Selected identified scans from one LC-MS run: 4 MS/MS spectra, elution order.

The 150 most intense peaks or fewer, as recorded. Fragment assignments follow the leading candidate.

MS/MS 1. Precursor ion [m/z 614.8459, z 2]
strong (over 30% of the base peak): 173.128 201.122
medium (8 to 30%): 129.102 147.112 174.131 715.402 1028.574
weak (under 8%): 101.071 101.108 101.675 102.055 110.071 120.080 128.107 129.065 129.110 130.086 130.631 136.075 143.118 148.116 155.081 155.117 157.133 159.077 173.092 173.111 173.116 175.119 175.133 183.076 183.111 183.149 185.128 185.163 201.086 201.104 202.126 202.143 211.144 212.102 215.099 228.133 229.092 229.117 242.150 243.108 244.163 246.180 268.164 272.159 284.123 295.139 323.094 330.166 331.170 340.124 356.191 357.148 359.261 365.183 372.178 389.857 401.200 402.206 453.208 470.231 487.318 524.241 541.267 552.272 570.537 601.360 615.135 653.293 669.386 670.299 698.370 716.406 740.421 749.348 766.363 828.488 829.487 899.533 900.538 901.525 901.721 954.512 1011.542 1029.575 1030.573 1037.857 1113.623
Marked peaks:
mz,ion
147.11,y1+ +K
246.18,y2+ +V
359.26,y3+ +L
487.32,y4+ +Q
601.36,y5+ +N
715.40,y6+ +N
828.49,y7+ +I
899.53,y8+ +A
1028.57,y9+ +E
201.12,b2+ +TV
330.17,b3+ +E
401.20,b4+ +A
129.10,y1-H2O+
130.09,y1-NH3+
698.37,y6-NH3+
1011.54,y9-NH3+
183.11,b2-H2O+
173.13,a2+
157.13,internal AI-CO
173.09,internal EA-CO
183.08,internal EA-H2O
185.13,internal AI
201.09,internal EA
228.13,internal IN
229.09,internal NN
229.12,internal VE
242.15,internal QL
243.11,internal NQ
356.19,internal NQL
357.15,internal NNQ
470.23,internal INNQ
101.07,imm(Q)
101.11,imm(K)
102.06,imm(E)
148.12,y1+ isotope
174.13,a2+ isotope
175.13,a2+ 2nd isotope
202.13,b2+ isotope
331.17,b3+ isotope
716.41,y6+ isotope
829.49,y7+ isotope
900.54,y8+ isotope
1029.58,y9+ isotope
1030.57,y9+ 2nd isotope
Candidate: TVEAINNQLVK
Confidence: almost certain
Calculated mass: 1227.6823 Da

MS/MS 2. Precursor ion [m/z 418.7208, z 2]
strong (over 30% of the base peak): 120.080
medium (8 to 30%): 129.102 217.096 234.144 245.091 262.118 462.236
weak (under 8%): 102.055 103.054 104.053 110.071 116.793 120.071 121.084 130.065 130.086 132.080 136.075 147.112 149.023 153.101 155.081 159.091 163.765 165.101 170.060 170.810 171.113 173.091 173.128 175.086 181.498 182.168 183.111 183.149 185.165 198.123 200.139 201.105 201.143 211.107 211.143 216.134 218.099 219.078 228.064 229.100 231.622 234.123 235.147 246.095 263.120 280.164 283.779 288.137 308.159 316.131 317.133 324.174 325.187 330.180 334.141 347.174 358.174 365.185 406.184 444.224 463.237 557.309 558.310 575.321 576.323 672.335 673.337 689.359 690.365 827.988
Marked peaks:
mz,ion
147.11,y1+ +K
234.14,y2+ +S
365.19,y3+ +M
462.24,y4+ +P
231.62,y4++
575.32,y5+ +L
689.36,y6+ +N
262.12,b2+ +FN
129.10,y1-H2O+
130.09,y1-NH3+
216.13,y2-H2O+
347.17,y3-H2O+
444.22,y4-H2O+
557.31,y5-H2O+
672.34,y6-NH3+
245.09,b2-NH3+
358.17,b3-NH3+
234.12,a2+
183.15,internal LP-CO
201.11,internal PM-CO
211.14,internal LP
219.08,internal MS
229.10,internal PM
316.13,internal PMS
325.19,internal NLP
104.05,imm(M)
120.08,imm(F)
121.08,imm(F) isotope
235.15,y2+ isotope
246.10,b2-NH3+ isotope
263.12,b2+ isotope
317.13,internal PMS isotope
463.24,y4+ isotope
558.31,y5-H2O+ isotope
576.32,y5+ isotope
673.34,y6-NH3+ isotope
690.37,y6+ isotope
Candidate: FNLPMSK
Confidence: almost certain
Calculated mass: 835.4262 Da

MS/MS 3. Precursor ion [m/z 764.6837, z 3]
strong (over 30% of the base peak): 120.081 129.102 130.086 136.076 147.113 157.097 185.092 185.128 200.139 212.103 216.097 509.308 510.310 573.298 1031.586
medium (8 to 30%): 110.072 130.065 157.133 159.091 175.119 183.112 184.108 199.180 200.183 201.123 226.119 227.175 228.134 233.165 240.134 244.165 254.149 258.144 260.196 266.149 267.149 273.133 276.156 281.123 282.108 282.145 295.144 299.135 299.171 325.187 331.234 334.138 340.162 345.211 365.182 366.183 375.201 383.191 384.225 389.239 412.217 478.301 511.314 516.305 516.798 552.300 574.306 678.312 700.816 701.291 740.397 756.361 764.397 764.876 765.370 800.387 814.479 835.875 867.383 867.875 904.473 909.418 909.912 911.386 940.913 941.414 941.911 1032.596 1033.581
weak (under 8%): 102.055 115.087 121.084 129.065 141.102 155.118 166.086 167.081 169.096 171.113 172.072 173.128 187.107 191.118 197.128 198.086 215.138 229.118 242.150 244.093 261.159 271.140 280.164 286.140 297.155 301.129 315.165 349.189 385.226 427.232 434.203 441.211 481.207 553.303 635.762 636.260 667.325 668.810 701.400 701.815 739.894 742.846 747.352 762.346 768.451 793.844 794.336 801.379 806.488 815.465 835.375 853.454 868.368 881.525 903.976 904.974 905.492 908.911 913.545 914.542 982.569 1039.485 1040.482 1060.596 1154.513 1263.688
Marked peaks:
mz,ion
147.11,y1+ +K
276.16,y2+ +E
389.24,y3+ +L
552.30,y4+ +Y
667.33,y5+ +D
911.39,y7+ +ED
1039.49,y8+ +K
1154.51,y9+ +D
700.82,y11++ +VM(+15.99)
793.84,y13++ +AD
867.38,y14++ +F
940.91,y15++ +F
185.09,b2+ +SP
299.14,b3+ +N
412.22,b4+ +I
129.10,y1-H2O+
130.09,y1-NH3+
258.14,y2-H2O+
130.07,y2-NH3++
908.91,y15-CH4SO++
167.08,b2-H2O+
281.12,b3-H2O+
282.11,b3-NH3+
157.10,a2+
271.14,a3+
384.23,a4+
286.14,internal ADV
325.19,internal PNI
334.14,internal FAD
366.18,internal FFA
375.20,internal NIF
481.21,internal FFAD
102.06,imm(E)
120.08,imm(F)
136.08,imm(Y)
121.08,imm(F) isotope
385.23,a4+ isotope
553.30,y4+ isotope
909.42,y15-CH4SO++ isotope
909.91,y15-CH4SO++ 2nd isotope
941.41,y15++ isotope
941.91,y15++ 2nd isotope
1040.48,y8+ isotope
Candidate: SPNIFFADVM(+15.99)DKEDDYLEK
Confidence: almost certain
Calculated mass: 2291.0304 Da

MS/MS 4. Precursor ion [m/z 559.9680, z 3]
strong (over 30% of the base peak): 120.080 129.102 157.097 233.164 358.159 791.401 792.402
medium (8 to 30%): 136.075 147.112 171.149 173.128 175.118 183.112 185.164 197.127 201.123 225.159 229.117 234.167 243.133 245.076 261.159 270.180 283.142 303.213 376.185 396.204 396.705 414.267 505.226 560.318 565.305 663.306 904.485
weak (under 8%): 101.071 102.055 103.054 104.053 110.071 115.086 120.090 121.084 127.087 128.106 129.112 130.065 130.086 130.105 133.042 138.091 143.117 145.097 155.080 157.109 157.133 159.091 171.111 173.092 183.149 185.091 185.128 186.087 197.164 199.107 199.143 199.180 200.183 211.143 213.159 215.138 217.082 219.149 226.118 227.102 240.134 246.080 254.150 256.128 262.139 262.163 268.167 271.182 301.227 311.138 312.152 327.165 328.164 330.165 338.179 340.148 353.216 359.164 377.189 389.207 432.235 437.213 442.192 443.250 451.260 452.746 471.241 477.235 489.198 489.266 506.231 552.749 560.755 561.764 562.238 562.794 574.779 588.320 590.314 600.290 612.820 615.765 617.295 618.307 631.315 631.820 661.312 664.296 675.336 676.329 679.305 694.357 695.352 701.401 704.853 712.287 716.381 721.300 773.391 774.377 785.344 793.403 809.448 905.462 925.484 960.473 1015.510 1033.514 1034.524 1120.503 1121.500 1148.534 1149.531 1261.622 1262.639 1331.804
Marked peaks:
mz,ion
147.11,y1+ +K
303.21,y2+ +R
565.31,y4+ +FD
791.40,y6+ +PE
396.20,y6++
904.49,y7+ +I
452.75,y7++
574.78,y9++ +DE
704.85,y11++ +FL
157.10,b2+ +GV
270.18,b3+ +L
130.09,y1-NH3+
773.39,y6-H2O+
774.38,y6-NH3+
1015.51,y8-H2O+
129.10,a2+
183.15,internal IP-CO
185.16,internal VL-CO
199.11,internal PE-CO
201.12,internal LD-CO
211.14,internal IP
213.16,internal VL
215.14,internal EI-CO
217.08,internal DE-CO
227.10,internal PE
229.12,internal LD
233.16,internal LF-CO
243.13,internal EI
245.08,internal DE
261.16,internal LF
340.15,internal LDE-H2O
358.16,internal LDE
376.19,internal FLD
471.24,internal LDEI
489.20,internal PEFD
489.27,internal LFLD
505.23,internal FLDE
102.06,imm(E)
120.08,imm(F)
129.11,imm(R)
121.08,imm(F) isotope
234.17,internal LF-CO isotope
246.08,internal DE isotope
262.16,internal LF isotope
271.18,b3+ isotope
359.16,internal LDE isotope
377.19,internal FLD isotope
396.71,y6++ isotope
506.23,internal FLDE isotope
792.40,y6+ isotope
793.40,y6+ 2nd isotope
Candidate: GVLFLDEIPEFDRK
Confidence: highly likely
Close rivals: GVLFLDELPEFDRK (less likely)
Calculated mass: 1676.8774 Da

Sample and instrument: Digestion enzyme: trypsin. The mass spectrometer used was Q Exactive, with HCD as the fragmentation method.